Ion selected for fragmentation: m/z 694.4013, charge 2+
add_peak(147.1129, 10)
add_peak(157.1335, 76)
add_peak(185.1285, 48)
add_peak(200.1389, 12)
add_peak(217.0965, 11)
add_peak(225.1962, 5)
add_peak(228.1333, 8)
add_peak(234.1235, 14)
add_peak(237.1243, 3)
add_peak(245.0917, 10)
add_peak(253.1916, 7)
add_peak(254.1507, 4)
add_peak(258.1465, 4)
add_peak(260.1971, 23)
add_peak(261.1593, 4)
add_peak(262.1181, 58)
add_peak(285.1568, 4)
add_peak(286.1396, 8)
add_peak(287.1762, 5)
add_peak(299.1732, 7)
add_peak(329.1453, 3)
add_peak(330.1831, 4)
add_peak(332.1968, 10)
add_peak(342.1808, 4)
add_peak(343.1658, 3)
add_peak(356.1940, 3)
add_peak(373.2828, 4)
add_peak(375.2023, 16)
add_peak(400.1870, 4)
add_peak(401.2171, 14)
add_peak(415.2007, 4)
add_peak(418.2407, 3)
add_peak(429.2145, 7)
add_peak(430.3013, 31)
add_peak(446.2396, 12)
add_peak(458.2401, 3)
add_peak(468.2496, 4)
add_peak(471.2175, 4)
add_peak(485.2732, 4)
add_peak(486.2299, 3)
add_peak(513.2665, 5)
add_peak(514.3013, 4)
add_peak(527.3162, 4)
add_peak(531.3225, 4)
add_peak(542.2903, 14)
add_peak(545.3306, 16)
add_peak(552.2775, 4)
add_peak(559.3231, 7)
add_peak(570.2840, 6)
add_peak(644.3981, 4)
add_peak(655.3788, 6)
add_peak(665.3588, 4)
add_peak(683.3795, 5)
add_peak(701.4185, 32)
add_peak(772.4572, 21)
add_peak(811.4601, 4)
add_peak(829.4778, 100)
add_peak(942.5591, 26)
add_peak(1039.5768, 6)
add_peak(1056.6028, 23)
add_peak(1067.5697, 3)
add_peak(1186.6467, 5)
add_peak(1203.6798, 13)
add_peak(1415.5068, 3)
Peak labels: 147.1129: y1; 157.1335: a2; 185.1285: b2; 200.1389: internal-NL-CO; 228.1333: internal-NL; 234.1235: internal-FN-CO; 260.1971: y2; 261.1593: internal-IF; 262.1181: internal-FN; 285.1568: internal-NLG; 286.1396: internal-DGI; 299.1732: internal-LGAG; 329.1453: internal-GVDG; 332.1968: b3; 356.1940: internal-NLGA; 373.2828: y3; 375.2023: internal-IFN; 429.2145: b4-NH3; 430.3013: y4; 446.2396: b4; 527.3162: y5-H2O; 545.3306: y5; 559.3231: b5; 644.3981: y6; 701.4185: y7; 772.4572: y8; 811.4601: y9-H2O; 829.4778: y9; 942.5591: y10; 1039.5768: y11-NH3; 1056.6028: y11; 1186.6467: y12-NH3; 1203.6798: y12
Assignment: AIFNLGAGVDGILK (0.99)
Chemical formula: C64H106N16O18
Precursor error: +0.7 ppm
Explained intensity: 79%
Cleavages seen: 12 of 13
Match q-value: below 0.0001
Source protein: 2-ketoacid reductase (ycdW, Q1LS72)
Protein positions: 60-73
Organism: Cupriavidus metallidurans
Neutral mass: 1386.788 Da
Residues the ladder does not order: A1-I2

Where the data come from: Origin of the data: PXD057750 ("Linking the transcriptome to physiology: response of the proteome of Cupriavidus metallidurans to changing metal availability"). The analysed material came from Cupriavidus metallidurans CH34. Sample conditions: medium: Tris-buffered mineral salt medium with sodium gluconate. For digestion, trypsin was used. Note that the data were acquired on Orbitrap Exploris 480 with HCD fragmentation.